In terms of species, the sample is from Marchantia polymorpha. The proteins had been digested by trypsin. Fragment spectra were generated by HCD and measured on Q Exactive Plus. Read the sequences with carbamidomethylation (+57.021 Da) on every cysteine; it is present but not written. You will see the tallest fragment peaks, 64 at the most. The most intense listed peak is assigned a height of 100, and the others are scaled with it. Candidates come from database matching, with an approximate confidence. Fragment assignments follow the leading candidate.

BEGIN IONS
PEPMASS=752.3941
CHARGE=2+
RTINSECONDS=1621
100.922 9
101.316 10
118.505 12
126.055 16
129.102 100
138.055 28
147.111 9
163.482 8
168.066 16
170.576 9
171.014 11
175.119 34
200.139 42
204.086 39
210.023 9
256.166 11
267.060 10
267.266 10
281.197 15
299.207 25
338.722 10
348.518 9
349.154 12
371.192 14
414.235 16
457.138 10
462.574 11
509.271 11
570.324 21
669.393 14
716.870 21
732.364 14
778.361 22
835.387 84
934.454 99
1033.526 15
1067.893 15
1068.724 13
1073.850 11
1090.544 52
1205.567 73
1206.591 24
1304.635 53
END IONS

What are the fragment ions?
* 175.119 = y1
* 200.139 = b2
* 256.166 = int(GVV)
* 281.197 = b3-H2O
* 299.207 = b3
* 371.192 = int(VDGV)
* 414.235 = b4
* 570.324 = b6
* 669.393 = b7
* 716.870 = y15^2
* 778.361 = y8
* 835.387 = y9
* 934.454 = y10
* 1033.526 = y11
* 1090.544 = y12
* 1205.567 = y13
* 1304.635 = y14

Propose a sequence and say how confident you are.
1) AKVDGVVGGSTAGTER (high)

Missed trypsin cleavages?
The enzyme failed to cut after K2, giving a count of 1.

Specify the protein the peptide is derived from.
Uncharacterized protein (AXG93_4225s1200, A0A176WRR8), residues 22 to 37.

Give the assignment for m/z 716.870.
Assignment for m/z 716.870: y15^2, i.e. the last 15 residues (KVDGVVGGSTAGTER), charge 2+.